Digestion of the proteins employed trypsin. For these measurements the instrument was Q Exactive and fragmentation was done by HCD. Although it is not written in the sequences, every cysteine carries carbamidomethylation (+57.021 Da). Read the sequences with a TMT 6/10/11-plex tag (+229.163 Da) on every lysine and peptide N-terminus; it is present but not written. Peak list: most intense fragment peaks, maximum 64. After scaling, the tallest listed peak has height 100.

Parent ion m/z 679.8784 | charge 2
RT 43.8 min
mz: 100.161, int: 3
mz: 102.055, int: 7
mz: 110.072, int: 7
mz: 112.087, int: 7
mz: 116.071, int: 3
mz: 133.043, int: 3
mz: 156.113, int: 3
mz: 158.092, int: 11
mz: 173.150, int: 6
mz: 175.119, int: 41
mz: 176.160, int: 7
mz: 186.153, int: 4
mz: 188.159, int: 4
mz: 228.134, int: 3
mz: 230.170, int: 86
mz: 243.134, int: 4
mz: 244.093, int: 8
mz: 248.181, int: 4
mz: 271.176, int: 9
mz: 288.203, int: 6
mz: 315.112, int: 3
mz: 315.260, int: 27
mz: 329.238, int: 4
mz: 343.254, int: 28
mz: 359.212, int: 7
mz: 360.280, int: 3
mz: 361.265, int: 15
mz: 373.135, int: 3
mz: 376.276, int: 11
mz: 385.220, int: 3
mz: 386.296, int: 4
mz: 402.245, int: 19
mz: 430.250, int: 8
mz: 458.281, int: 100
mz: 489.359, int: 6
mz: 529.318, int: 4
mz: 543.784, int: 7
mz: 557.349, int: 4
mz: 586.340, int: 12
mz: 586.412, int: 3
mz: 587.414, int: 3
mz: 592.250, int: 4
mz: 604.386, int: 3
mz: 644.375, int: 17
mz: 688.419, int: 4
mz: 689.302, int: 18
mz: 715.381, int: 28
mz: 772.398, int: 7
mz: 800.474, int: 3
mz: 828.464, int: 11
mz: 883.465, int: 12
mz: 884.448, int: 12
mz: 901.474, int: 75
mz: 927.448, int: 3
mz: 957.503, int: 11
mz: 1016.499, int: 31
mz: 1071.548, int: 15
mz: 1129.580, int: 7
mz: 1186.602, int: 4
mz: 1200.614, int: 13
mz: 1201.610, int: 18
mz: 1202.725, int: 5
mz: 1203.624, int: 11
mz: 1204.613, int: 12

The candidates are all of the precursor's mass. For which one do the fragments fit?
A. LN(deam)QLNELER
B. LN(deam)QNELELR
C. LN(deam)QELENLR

Option C, LN(deam)QELENLR.

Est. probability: 0.99
Fragment annotation:
175.119  y1
288.203  y2
402.245  y3
644.375  y5
901.474  y7
1016.499  y8
343.254  b1
458.281  b2
586.340  b3
715.381  b4
828.464  b5
957.503  b6
1071.548  b7
158.092  y1-NH3
271.176  y2-NH3
385.220  y3-NH3
883.465  y7-H2O
884.448  y7-NH3
315.260  a1
800.474  a5
228.134  internal-NL
243.134  internal-EL
244.093  internal-N(deam)Q
373.135  internal-N(deam)QE
102.055  imm. E
112.087  imm. R-NH3
230.170  intact tag